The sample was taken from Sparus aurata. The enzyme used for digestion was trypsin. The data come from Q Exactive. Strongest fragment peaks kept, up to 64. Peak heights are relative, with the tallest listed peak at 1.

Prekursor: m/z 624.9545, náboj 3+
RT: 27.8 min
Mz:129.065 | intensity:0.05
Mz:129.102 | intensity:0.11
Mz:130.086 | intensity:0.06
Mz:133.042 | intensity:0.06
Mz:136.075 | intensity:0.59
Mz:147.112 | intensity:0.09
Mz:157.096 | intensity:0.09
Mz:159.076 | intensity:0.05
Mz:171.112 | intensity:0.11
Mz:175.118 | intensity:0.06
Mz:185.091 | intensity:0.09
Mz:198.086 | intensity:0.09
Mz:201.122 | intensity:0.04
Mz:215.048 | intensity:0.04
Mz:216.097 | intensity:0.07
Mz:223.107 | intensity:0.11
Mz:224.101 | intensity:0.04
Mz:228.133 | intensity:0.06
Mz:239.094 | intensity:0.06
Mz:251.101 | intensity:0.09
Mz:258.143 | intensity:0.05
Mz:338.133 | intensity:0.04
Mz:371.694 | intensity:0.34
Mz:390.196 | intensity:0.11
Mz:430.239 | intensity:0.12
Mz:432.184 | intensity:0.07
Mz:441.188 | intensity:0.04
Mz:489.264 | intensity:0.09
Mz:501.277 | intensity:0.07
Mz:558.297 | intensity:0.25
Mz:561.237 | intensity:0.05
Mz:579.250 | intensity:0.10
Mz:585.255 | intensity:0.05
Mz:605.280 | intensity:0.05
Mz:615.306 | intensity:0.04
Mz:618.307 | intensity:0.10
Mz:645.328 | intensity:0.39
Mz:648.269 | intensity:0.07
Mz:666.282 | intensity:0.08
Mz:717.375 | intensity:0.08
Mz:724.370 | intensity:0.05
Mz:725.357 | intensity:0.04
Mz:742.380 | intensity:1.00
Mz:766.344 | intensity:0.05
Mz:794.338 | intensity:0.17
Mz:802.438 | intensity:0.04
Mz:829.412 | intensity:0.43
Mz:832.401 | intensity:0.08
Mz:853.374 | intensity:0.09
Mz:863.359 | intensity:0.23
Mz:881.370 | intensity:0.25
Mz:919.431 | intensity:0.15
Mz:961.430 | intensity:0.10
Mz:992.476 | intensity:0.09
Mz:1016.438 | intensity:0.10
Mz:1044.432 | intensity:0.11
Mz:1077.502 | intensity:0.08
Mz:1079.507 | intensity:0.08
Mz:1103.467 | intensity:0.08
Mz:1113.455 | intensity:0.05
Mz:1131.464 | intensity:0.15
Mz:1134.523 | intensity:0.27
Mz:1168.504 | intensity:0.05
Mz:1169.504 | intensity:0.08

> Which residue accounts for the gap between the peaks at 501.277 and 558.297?
The distance between the peaks is 57.020, which fits the residue mass of glycine (G), 57.021.

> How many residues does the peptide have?
The peptide has 18 residues.

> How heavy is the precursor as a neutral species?
First m/z − 1.00728, then × 3: 1871.842 Da.

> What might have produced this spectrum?
GRDYSSQSYSPSGAGPTR [very high, 99%]

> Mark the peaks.
175.118 is y1; 430.239 is y4; 501.277 is y5; 558.297 is y6; 645.328 is y7; 742.380 is y8; 371.694 is y8 2+; 829.412 is y9; 992.476 is y10; 1079.507 is y11; 579.250 is b5; 666.282 is b6; 794.338 is b7; 881.370 is b8; 441.188 is b8 2+; 1044.432 is b9; 1131.464 is b10; 724.370 is y8-H2O; 725.357 is y8-NH3; 561.237 is b5-H2O; 648.269 is b6-H2O; 863.359 is b8-H2O; 432.184 is b8-H2O 2+; 1113.455 is b10-H2O; 766.344 is a7; 853.374 is a8; 1016.438 is a9; 1103.467 is a10; 129.065 is int. GA; 157.096 is int. SP-CO; 185.091 is int. SP; 198.086 is int. SQ-H2O; 216.097 is int. SQ; 223.107 is int. YS-CO; 251.101 is int. YS; 338.133 is int. YSS; 136.075 is Y immonium

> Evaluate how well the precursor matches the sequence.
Compared with the calculated m/z (624.9539), the error amounts to +1.0 ppm.

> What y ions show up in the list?
y1, y4, y5, y6, y7, y8, y9, y10 and y11.

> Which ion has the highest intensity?
The peak at m/z 742.380 is assigned to y8, which represents the last 8 residues (PSGAGPTR), charge 1+.